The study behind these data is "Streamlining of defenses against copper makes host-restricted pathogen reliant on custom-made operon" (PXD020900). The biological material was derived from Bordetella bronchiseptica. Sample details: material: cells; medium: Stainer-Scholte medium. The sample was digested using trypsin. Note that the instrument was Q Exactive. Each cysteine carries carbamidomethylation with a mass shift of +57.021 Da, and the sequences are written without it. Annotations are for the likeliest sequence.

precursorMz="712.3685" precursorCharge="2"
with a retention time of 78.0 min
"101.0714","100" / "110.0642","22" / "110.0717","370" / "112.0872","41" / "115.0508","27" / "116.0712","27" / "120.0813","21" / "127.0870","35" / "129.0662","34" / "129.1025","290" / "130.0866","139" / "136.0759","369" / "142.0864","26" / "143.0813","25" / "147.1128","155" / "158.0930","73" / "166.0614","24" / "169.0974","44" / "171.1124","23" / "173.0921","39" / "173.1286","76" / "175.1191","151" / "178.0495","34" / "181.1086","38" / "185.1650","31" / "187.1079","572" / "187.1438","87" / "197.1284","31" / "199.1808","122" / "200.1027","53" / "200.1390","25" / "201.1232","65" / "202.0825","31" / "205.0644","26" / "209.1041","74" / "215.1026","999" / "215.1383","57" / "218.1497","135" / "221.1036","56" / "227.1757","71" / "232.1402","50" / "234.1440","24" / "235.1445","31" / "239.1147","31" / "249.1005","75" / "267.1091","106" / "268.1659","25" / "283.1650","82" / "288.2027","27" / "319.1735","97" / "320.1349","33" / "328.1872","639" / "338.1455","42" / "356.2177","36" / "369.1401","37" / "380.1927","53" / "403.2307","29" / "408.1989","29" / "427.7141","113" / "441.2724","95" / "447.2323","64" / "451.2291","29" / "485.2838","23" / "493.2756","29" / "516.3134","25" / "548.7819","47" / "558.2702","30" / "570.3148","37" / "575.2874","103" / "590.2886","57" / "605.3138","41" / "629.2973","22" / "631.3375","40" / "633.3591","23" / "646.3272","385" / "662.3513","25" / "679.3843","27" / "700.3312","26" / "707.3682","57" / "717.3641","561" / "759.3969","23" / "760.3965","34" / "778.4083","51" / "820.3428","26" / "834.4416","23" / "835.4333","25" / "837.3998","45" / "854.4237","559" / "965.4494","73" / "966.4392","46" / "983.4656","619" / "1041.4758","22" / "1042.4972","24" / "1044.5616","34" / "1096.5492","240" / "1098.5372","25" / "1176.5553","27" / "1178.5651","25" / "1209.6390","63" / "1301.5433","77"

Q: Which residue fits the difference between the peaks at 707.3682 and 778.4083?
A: For a gap of 71.0401, the match is alanine (A), with residue mass 71.0371.

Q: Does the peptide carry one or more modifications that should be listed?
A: No, none to report.

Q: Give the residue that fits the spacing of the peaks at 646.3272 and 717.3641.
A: The distance between the peaks is 71.0369, which fits the residue mass of alanine (A), 71.0371.

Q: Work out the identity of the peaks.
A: 101.07 imm Q | 110.07 imm H | 112.09 imm R-NH3 | 143.08 int. AA | 158.09 y1-NH3+ | 175.12 y1+ | 181.11 int. HA-CO | 187.11 a2+ | 199.18 int. LI-CO | 200.10 int. AQ | 209.10 int. HA | 215.10 b2+ | 227.18 int. LI | 232.14 y2+ | 239.11 int. EH-CO | 249.10 int. EH-H2O | 267.11 int. EH | 319.17 y3+ | 320.13 int. EHA-H2O | 328.19 b3+ | 338.15 int. EHA | 356.22 int. LIE | 380.19 int. IEH | 408.20 int. HAAQ | 427.71 y8++ | 441.27 b4+ | 447.23 y4+ | 451.23 int. IEHA | 493.28 int. LIEH | 548.78 y10++ | 558.27 y5-NH3+ | 570.31 b5+ | 575.29 y5+ | 605.31 y11++ | 629.30 y6-NH3+ | 646.33 y6+ | 700.33 y7-NH3+ | 707.37 b6+ | 717.36 y7+ | 760.40 b7-H2O+ | 778.41 b7+ | 837.40 y8-NH3+ | 854.42 y8+ | 965.45 y9-H2O+ | 966.44 y9-NH3+ | 983.47 y9+ | 1096.55 y10+ | 1209.64 y11+

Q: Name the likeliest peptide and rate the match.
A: DVLIEHAAQQSGR
Reliability: near certain
Alternatives: none close

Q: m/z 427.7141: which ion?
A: Ion: y8++. m/z: 427.7141. Corresponds to the last 8 residues (HAAQQSGR), charge 2+.

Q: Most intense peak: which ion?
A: The annotation at m/z 215.1026 is b2+, which stands for the first 2 residues (DV), charge 1+.

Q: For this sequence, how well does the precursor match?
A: Since the calculated m/z is 712.3680, the error works out to +0.6 ppm.